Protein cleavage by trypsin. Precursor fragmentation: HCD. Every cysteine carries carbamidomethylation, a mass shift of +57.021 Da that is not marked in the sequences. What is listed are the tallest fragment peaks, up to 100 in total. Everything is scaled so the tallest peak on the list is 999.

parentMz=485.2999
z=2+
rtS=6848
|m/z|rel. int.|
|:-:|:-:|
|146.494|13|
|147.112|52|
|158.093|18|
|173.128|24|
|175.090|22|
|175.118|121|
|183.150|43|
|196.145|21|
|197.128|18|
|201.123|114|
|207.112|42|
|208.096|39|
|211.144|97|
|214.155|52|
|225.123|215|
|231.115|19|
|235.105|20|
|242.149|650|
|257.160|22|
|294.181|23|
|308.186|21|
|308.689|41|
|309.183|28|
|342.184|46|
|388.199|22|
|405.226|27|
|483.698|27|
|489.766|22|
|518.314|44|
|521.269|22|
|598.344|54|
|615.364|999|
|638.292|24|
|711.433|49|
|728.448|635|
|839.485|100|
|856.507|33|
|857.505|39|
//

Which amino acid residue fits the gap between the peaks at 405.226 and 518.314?
The two peaks differ by 113.088; this matches leucine or isoleucine (L/I), residue mass 113.084.

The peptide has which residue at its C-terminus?
Arginine [R].

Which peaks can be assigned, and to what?
y1-NH3 (158.093), y1 (175.118), internal LP-CO (183.150), internal LP (211.144), a2 (214.155), b2-NH3 (225.123), internal MV (231.115), b2 (242.149), y2-NH3 (257.160), y5^2 (308.186), internal PLM (342.184), y3-NH3 (388.199), y3 (405.226), y4 (518.314), y5-NH3 (598.344), y5 (615.364), y6 (728.448), y7-NH3 (839.485), y7 (856.507)

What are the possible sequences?
LQLPLMVR 99%